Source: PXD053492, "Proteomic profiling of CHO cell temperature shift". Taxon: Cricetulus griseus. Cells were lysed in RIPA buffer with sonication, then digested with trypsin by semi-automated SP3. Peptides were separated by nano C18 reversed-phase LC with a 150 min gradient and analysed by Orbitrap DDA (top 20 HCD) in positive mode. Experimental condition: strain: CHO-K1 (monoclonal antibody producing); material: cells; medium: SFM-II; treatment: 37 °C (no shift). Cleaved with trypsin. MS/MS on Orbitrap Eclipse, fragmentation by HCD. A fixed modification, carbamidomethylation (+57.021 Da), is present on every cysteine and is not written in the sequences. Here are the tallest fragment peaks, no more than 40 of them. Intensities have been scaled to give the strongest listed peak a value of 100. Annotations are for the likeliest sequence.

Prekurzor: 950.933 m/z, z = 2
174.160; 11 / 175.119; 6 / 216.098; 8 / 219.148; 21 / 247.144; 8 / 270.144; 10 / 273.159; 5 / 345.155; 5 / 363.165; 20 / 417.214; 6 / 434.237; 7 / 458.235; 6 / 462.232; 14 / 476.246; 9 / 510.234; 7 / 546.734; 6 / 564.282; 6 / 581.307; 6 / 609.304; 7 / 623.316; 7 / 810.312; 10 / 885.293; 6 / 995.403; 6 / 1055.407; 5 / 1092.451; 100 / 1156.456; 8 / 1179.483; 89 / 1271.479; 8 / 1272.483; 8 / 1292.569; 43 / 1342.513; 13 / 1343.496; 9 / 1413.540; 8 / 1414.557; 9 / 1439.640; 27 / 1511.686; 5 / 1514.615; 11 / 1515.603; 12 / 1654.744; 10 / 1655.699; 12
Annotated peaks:
* 1092.451 = y9+
* 1179.483 = y10+
* 1292.569 = y11+
* 1439.640 = y12+
* 219.148 = a2+
* 363.165 = int. SGAF
* 462.232 = b5+
* 1654.744 = y15+
* 810.312 = y6+
* 247.144 = b2+
* 216.098 = int. SGA
* 609.304 = b6+
* 434.237 = a5+
* 995.403 = y8+
* 175.119 = y1+
* 581.307 = a6+
* 546.734 = y9++
Proposed peptide: FVSGAFLSPNASMQECR
Assignment confidence: 0.99
Next best: none found
PTMs: only the fixed ones | Calculated mass: 1899.8608 Da | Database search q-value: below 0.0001 | Residues whose order the peaks leave open: F1-V2, S3-A5, N10-A11, S12-C16